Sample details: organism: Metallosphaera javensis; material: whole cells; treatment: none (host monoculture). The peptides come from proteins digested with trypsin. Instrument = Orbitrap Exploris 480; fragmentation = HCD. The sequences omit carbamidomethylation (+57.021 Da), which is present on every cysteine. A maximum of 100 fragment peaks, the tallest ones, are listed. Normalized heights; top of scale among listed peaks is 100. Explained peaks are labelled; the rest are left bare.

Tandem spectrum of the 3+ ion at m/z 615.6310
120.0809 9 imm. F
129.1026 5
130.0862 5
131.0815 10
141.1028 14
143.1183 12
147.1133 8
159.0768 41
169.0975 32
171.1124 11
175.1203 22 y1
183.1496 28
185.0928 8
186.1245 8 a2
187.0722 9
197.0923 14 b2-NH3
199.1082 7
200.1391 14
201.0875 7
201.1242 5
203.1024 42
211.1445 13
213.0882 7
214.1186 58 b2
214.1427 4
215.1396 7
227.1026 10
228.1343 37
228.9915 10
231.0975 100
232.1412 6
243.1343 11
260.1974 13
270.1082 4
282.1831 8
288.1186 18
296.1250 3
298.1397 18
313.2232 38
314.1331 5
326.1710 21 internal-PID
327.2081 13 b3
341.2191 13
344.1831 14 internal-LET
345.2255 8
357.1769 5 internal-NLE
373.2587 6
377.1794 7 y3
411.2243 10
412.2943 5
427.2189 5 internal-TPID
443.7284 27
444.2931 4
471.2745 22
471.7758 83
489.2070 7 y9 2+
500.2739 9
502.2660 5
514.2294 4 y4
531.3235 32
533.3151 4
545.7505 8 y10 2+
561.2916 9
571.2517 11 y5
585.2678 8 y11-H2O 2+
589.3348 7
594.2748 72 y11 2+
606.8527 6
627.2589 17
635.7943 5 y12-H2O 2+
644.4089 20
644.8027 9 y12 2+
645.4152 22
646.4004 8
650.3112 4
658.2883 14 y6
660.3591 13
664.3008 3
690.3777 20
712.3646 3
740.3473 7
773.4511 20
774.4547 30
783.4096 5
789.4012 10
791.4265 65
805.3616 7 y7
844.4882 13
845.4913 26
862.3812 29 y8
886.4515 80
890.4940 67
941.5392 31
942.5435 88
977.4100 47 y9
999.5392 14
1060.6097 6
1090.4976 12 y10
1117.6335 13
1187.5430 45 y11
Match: VNLETTPIDGFSGHSDR, 99%
Matched intensity: 24%; Bonds covered: 13 of 16; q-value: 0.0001; Stretches of unproven order: V1-N2, E4-T5, S15-D16
Another precursor seems to contribute: TGEPAEISVLGR (2+, m/z 614.83): 159.0768 b2 | 232.1412 y2 | 288.1186 b3 | 345.2255 y3 | 444.2931 y4 | 531.3235 y5 | 644.4089 y6 | 773.4511 y7 | 844.4882 y8 | 941.5392 y9